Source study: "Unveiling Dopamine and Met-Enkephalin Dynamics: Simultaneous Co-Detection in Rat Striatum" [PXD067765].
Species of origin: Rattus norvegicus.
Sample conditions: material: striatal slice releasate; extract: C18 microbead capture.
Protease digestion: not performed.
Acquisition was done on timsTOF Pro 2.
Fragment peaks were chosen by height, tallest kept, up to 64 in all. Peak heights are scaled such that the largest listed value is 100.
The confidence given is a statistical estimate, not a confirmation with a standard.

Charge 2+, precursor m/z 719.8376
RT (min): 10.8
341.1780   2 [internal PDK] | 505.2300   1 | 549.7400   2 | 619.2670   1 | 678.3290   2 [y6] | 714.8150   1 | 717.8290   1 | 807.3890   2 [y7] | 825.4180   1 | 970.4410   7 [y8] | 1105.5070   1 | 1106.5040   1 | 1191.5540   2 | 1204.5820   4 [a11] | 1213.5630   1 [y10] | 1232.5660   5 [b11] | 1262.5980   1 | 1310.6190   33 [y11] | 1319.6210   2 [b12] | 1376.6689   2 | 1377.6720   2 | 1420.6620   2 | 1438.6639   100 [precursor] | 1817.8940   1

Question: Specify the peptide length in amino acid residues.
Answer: A total of 13 residues.

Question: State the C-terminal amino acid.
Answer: It is threonine (T).

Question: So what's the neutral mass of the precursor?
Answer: That works out to 1437.661 Da: (m/z − 1.00728) × 2.

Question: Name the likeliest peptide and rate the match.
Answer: GAPDKYESREVST
Assignment confidence: 99%

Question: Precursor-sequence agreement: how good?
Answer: Calculated m/z: 719.8441; error: -9.0 ppm.

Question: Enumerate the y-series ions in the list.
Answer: y6, y7, y8, y10 and y11.

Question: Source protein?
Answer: Rat myelin-associated glycoprotein (S-MAG) C-term (Q6LBV1), residues 148 to 160.